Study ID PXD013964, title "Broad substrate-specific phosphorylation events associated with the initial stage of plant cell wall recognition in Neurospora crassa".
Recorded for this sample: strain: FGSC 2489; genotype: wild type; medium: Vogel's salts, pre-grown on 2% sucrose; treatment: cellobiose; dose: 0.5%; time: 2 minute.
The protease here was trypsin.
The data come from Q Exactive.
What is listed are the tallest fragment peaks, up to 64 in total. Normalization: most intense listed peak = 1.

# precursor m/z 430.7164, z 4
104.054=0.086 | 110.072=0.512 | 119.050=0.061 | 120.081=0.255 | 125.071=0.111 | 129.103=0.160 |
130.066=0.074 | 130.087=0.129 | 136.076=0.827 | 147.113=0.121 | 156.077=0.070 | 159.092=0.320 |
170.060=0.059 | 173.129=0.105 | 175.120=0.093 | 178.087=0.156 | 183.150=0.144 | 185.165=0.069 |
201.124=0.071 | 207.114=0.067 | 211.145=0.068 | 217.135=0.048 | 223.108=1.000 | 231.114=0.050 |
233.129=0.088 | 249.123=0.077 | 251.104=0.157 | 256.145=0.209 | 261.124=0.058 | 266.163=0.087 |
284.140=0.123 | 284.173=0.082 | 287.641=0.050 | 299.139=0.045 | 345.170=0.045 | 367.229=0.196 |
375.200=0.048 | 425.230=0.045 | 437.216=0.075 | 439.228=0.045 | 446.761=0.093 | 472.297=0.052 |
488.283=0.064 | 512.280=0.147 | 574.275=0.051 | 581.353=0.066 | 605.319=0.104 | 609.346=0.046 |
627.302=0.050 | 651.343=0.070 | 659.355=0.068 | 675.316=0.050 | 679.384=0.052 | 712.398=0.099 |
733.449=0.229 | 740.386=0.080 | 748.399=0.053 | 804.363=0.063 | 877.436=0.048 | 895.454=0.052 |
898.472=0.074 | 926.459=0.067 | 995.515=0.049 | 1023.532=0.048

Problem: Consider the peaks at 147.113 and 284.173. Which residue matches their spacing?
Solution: For a gap of 137.060, the match is histidine (H), with residue mass 137.059.

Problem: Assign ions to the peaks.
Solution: {"y1": 147.11, "y2": 284.17, "y6": 679.38, "y8(2+)": 446.76, "y9(2+)": 512.28, "y10(2+)": 605.32, "b2": 251.10, "y1-H2O": 129.10, "y1-NH3": 130.09, "y2-H2O": 266.16, "a2": 223.11, "internal YP-CO": 233.13, "internal PW-CO": 256.15, "internal YP": 261.12, "internal PW": 284.14, "internal MGR": 345.17, "Imm-M": 104.05, "Imm-H": 110.07, "Imm-Y": 136.08, "Imm-W": 159.09}

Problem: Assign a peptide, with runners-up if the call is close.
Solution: SYYPWMGRPGQLHK [very high]

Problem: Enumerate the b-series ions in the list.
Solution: b2.

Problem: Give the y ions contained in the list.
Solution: y1, y2, y6, y8, y9 and y10.